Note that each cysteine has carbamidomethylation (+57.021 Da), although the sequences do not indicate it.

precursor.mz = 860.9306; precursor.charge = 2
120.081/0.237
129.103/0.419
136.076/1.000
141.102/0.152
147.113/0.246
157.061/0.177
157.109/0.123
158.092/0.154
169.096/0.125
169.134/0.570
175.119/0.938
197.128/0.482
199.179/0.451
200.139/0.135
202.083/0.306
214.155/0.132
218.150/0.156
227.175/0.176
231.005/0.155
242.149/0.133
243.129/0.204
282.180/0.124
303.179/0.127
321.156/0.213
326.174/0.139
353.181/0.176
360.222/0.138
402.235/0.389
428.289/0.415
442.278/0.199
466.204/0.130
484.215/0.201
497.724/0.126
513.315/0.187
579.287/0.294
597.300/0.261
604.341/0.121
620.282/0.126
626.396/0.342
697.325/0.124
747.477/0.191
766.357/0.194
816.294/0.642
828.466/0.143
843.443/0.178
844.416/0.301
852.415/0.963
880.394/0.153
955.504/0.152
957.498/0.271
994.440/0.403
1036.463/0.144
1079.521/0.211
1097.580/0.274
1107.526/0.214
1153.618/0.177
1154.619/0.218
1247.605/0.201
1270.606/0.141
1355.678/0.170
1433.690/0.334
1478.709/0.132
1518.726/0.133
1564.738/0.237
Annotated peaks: 175.119 [y1 +R], 955.504 [y7], 1247.605 [y9 +YE], 1433.690 [y11 +SV], 1564.738 [y12 +M], 766.357 [b6], 880.394 [b7 +N], 994.440 [b8 +N], 497.724 [b8(2+)], 1107.526 [b9 +I], 157.109 [y1-18], 158.092 [y1-17], 321.156 [y2-17], 597.300 [y4-17], 620.282 [b5-17], 852.415 [precursor-17(2+)], 136.076 [Y immonium]
Peptide: RMSVYENNIYIYR
Probability: 0.99
Mods: none
Theoretical neutral mass: 1719.8403 Da
Matched intensity: 35%
Protein match: Serine/threonine protein kinase VPS15, putative (PF3D7_0823000, Q8IB64)
Protein positions: 103-115
Protein's organism: Plasmodium falciparum
Measured neutral mass: 1719.847 Da
Cleavage: one end was not made by the enzyme

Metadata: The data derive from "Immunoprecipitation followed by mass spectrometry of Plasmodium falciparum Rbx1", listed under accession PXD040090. The biological source of the sample is Plasmodium falciparum 3D7. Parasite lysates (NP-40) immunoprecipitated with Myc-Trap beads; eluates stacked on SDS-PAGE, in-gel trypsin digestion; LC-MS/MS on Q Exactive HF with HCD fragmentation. Recorded for this sample: treatment: Myc-Trap immunoprecipitation; extract: anti-Myc immunoprecipitate eluate. Digestion was done with trypsin. Which instrument and fragmentation? Q Exactive HF and HCD.